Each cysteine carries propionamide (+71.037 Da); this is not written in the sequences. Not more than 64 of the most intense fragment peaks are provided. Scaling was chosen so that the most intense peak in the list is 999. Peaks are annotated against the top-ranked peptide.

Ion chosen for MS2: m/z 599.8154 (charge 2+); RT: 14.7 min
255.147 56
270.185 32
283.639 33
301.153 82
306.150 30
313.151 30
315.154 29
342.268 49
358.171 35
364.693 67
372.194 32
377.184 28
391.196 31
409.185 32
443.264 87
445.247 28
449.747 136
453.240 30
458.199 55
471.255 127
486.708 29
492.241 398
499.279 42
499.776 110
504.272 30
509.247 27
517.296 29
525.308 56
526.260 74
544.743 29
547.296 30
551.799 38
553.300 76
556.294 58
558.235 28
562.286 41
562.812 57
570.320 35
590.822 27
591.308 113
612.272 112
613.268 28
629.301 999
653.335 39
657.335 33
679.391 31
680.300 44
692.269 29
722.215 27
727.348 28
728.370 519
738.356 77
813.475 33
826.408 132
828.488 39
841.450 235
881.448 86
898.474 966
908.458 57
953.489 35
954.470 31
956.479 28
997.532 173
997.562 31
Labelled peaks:
391.196	y3
492.241	y4
629.301	y5
315.154	y5 2+
728.370	y6
364.693	y6 2+
841.450	y7
898.474	y8
449.747	y8 2+
997.532	y9
499.279	y9 2+
556.294	y10 2+
301.153	b3
358.171	b4
471.255	b5
570.320	b6
612.272	y5-NH3
306.150	y5-H2O 2+
881.448	y8-NH3
547.296	y10-H2O 2+
453.240	b5-H2O
553.300	b6-NH3
443.264	a5
591.308	p-NH3 2+
Best hit: SNVGLVHTSER (high)
Chemical formula: C49H83N17O18; Intensity explained: 73%; Protein match: SRC kinase signaling inhibitor 1 (SRCIN1, Q9C0H9); Organism: Homo sapiens; Neutral mass: 1197.616 Da

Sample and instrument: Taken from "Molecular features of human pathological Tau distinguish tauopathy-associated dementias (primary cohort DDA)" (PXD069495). Sample species: Homo sapiens. Proteins were cut into peptides with trypsin. Spectrometer: timsTOF Pro.